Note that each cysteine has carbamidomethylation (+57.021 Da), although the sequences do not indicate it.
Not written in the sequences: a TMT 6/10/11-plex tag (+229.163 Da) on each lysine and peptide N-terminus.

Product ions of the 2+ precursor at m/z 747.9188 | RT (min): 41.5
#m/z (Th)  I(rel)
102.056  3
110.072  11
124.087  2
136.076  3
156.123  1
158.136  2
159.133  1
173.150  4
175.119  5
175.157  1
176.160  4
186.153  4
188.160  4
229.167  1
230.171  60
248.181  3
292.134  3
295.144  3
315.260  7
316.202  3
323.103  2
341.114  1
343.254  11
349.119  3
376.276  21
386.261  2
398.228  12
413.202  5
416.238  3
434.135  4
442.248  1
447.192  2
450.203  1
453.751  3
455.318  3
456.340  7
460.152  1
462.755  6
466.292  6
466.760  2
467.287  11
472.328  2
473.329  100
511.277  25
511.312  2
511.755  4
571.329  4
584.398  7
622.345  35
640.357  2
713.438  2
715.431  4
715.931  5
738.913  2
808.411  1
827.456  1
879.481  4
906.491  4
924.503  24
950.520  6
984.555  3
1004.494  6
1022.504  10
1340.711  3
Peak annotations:
  376.276 y1
  473.329 y2
  343.254 b1
  456.340 b2
  584.398 b3
  713.438 b4
  1022.504 b7
  455.318 y2-H2O
  1004.494 b7-H2O
  315.260 a1
  738.913 p-H2O²⁺
  102.056 imm E
  230.171 whole tag
Sequence: ILQEGVDPK, carrying a calcium ion in place of two protons (+37.947 Da) at an undetermined site
Confidence: 0.90

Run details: The origin of the sample is Mus musculus. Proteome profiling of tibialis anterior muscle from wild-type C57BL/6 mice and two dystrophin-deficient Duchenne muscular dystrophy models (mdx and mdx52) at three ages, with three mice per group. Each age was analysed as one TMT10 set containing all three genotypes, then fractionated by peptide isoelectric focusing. The sample: strain: C57BL/6 background; material: tibialis anterior muscle; health: mixed: healthy and Duchenne muscular dystrophy models; multiplexed genotypes: wild type, mdx, mdx52 (3 mice each); fraction: IEF fraction 43. The digestion used trypsin. Acquisition details: instrument Q Exactive, fragmentation HCD.